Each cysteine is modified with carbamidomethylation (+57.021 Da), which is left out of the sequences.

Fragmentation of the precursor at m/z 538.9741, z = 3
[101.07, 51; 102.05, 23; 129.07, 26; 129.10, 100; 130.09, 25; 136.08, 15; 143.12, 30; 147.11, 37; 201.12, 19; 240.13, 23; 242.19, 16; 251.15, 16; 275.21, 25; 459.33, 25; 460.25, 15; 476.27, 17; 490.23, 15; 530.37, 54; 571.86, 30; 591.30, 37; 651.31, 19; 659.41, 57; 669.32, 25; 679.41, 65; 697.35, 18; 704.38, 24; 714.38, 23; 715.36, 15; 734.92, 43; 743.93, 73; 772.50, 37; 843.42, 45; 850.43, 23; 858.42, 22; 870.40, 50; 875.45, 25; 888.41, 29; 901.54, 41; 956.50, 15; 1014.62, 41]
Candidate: GAESQKLELEAALKK
Probability: 0.99
Mods: none
Calculated mass: 1613.8988 Da
Cleavages seen: 11 of 14
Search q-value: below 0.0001
Protein: Uncharacterized protein (KIW84_074098, A0A9D4VSV0)
Observed mass: 1613.900 Da
Stretches of unproven order: G1-A2, S4-Q5, A12-L13
Peak assignments: 101.07 a2, 102.05 immonium E, 129.07 b2, 129.10 y1-H2O, 130.09 y1-NH3, 147.11 y1, 242.19 int. KL, 275.21 y2, 459.33 y4, 530.37 y5, 571.86 y10++, 659.41 y6, 679.41 y12++, 697.35 b7-NH3, 714.38 b7, 734.92 y13-H2O++, 743.93 y13++, 772.50 y7, 843.42 b8, 901.54 y8, 956.50 b9, 1014.62 y9

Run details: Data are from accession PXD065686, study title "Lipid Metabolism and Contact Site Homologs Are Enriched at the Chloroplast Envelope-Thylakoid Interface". The sample was prepared from Lathyrus oleraceus. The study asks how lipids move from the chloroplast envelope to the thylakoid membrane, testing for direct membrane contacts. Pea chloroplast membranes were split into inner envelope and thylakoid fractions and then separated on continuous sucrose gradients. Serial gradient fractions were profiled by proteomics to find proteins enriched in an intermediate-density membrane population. Sample details: material: chloroplast membrane fraction; extract: sucrose gradient membrane fraction, in-gel tryptic digest. Cleaved with trypsin. Instrument: Orbitrap Eclipse.